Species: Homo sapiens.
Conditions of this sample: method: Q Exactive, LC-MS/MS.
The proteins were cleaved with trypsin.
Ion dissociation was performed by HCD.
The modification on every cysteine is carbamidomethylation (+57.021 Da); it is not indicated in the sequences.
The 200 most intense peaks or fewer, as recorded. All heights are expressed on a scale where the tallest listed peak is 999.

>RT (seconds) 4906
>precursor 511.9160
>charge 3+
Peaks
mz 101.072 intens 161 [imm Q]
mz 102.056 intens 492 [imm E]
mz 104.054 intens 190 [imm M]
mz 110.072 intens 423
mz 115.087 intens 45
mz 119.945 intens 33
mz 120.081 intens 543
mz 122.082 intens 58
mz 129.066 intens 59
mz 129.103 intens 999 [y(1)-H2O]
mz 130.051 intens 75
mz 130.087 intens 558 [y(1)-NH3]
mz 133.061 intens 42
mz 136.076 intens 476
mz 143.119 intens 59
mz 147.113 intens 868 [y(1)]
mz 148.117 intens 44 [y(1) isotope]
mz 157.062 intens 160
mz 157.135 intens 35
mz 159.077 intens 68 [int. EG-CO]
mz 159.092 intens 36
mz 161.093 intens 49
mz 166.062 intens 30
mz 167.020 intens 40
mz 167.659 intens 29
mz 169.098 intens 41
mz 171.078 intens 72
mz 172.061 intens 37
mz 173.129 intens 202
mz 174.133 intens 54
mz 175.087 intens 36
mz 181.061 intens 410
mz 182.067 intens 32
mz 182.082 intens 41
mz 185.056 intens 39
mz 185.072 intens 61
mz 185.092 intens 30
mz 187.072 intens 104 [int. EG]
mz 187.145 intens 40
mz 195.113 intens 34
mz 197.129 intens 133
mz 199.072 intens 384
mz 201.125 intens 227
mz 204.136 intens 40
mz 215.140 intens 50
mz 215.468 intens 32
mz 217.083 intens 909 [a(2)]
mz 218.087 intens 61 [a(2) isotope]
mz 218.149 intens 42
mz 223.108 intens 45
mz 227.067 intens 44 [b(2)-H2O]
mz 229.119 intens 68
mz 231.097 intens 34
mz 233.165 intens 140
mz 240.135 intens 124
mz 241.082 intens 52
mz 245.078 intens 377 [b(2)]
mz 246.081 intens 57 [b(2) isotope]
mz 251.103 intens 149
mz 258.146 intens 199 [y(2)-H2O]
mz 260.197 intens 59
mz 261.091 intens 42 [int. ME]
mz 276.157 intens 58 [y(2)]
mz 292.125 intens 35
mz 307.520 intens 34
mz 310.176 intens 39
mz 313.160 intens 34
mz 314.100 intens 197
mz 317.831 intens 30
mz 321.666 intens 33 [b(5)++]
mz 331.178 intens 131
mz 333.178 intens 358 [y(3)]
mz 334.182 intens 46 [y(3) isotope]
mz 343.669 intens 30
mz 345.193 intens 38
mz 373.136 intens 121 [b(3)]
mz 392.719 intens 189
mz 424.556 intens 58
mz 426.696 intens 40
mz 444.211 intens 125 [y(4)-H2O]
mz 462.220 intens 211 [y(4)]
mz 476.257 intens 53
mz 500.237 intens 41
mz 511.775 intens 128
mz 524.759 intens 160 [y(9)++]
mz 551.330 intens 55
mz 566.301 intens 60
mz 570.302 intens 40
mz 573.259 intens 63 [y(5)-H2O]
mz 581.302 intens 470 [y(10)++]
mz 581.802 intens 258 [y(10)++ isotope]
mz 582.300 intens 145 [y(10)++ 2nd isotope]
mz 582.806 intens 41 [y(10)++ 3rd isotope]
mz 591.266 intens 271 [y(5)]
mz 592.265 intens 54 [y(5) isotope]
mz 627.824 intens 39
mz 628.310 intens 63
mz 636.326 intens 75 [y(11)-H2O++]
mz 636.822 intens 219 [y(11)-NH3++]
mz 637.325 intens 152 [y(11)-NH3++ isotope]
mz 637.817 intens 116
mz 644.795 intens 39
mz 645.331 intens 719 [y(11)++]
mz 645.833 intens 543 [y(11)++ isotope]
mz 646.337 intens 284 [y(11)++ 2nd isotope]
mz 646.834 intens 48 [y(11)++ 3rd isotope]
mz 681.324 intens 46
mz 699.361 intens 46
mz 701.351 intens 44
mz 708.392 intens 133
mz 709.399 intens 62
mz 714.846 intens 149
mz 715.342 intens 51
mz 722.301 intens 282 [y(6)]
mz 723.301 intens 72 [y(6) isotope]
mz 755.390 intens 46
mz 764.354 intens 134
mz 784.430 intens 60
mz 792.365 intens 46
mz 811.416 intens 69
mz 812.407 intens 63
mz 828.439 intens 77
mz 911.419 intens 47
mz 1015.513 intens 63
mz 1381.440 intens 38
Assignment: DEQIRGLMEEGEK (prob. 0.99)
Mods: none
Molecular formula: C62H104N18O25S
Monoisotopic mass: 1532.7141 Da
Mass error: +7.9 ppm
Intensity explained: 57%
Bond coverage: 10 of 12
Protein: TATA element modulatory factor (TMF1, P82094)
Residues: 552-564
Measured neutral mass: 1532.726 Da
Residues whose order the peaks leave open: D1-E2, G6-L7